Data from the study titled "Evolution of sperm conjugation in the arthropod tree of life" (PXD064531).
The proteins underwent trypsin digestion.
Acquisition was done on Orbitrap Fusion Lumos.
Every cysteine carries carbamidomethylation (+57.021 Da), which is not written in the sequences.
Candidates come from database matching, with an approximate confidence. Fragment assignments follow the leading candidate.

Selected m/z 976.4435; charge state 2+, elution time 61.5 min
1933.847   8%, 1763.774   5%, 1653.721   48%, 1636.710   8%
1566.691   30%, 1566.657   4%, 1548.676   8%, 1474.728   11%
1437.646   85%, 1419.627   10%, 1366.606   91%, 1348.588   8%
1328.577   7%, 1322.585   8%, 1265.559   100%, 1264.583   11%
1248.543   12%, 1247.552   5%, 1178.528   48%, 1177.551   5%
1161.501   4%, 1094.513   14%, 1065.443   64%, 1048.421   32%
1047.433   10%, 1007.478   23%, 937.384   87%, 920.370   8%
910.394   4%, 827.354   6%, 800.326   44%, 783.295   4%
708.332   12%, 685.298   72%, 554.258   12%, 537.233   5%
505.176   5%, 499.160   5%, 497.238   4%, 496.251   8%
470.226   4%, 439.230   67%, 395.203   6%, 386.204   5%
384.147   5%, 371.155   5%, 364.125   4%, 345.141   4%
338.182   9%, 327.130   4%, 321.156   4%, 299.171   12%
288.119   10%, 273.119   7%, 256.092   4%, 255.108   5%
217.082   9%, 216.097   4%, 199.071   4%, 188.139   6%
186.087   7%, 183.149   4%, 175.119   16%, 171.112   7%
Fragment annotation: 175.119 [y1 +R], 338.182 [y2 +Y], 439.230 [y3 +T], 554.258 [y4 +D], 685.298 [y5 +M], 800.326 [y6 +D], 937.384 [y7 +H], 1065.443 [y8 +Q], 1178.528 [y9 +L], 1265.559 [y10 +S], 1366.606 [y11 +T], 1437.646 [y12 +A], 1566.691 [y13 +E], 1653.721 [y14 +S], 171.112 [b2 +LG], 299.171 [b3 +Q], 386.204 [b4 +S], 321.156 [y2-NH3], 537.233 [y4-NH3], 783.295 [y6-NH3], 1047.433 [y8-H2O], 1048.421 [y8-NH3], 1161.501 [y9-NH3], 1247.552 [y10-H2O], 1248.543 [y10-NH3], 1348.588 [y11-H2O], 1419.627 [y12-H2O], 1548.676 [y13-H2O], 1763.774 [y15-H2O], 497.238 [b5-H2O], 186.087 [internal GQ], 199.071 [internal SE-H2O], 216.097 [internal QS], 217.082 [internal SE], 255.108 [internal GQS-H2O], 273.119 [internal GQS], 288.119 [internal SEA], 327.130 [internal QSE-H2O], 345.141 [internal QSE], 499.160 [internal HDMD]
Best match: LGQSEATSLQHDMDTYR
ID confidence: 99%
Molecular formula: C80H126N24O31S
Bond coverage: 15 of 16
Order not fixed by the main ion series: L1-G2